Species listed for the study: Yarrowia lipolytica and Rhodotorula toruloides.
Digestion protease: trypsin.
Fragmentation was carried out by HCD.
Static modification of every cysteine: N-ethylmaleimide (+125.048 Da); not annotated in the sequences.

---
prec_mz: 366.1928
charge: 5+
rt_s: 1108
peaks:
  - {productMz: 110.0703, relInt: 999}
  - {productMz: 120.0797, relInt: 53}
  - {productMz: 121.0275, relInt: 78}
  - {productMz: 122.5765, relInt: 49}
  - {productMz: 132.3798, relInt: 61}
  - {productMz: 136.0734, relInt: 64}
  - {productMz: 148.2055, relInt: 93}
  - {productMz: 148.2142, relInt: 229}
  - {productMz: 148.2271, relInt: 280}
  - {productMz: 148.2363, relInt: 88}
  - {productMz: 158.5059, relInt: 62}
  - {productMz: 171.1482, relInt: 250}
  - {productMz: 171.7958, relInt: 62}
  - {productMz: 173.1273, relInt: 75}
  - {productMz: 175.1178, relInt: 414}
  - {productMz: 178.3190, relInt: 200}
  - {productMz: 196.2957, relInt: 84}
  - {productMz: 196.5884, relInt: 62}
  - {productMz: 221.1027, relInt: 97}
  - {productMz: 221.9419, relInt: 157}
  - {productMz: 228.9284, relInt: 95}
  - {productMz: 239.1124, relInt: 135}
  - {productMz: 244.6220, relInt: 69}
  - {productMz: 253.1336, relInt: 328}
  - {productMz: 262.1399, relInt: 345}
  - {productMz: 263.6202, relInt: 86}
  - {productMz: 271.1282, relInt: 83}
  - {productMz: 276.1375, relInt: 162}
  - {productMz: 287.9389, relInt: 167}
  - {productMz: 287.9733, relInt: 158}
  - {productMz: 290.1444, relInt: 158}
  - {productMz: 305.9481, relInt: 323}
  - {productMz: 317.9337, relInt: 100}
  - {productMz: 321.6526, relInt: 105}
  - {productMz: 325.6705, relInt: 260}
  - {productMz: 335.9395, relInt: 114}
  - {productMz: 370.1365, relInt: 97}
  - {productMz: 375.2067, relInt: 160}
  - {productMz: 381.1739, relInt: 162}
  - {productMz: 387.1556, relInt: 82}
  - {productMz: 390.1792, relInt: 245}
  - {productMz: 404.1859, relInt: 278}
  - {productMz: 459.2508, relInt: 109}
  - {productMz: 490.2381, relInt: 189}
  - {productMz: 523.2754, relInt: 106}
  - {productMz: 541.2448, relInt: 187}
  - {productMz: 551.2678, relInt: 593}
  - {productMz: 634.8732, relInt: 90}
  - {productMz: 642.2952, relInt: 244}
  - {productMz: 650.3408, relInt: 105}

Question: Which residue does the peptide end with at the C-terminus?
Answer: The residue is arginine (R).

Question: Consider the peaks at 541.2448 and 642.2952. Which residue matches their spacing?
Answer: Observed difference: 101.0504. Matching residue: threonine (T). Residue mass: 101.0477.

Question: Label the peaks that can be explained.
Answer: 175.1178 -> y1 +R | 290.1444 -> y2 +D | 404.1859 -> y3 +N | 541.2448 -> y4 +H | 271.1282 -> y4(2+) | 642.2952 -> y5 +T | 321.6526 -> y5(2+) | 390.1792 -> y6(2+) +H | 490.2381 -> y8(2+) +SL | 551.2678 -> b4 | 276.1375 -> b4(2+) | 650.3408 -> b5 +V | 325.6705 -> b5(2+) | 375.2067 -> b6(2+) +V | 387.1556 -> y3-NH3 | 381.1739 -> y6-H2O(2+) | 459.2508 -> b8-H2O(2+) | 523.2754 -> a4 | 221.1027 -> HT-H2O internal | 239.1124 -> HT internal | 110.0703 -> imm H

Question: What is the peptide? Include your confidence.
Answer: ERQHVVVSLHTHNDR [99%]

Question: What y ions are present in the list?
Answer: y1, y2, y3, y4, y5, y6 and y8.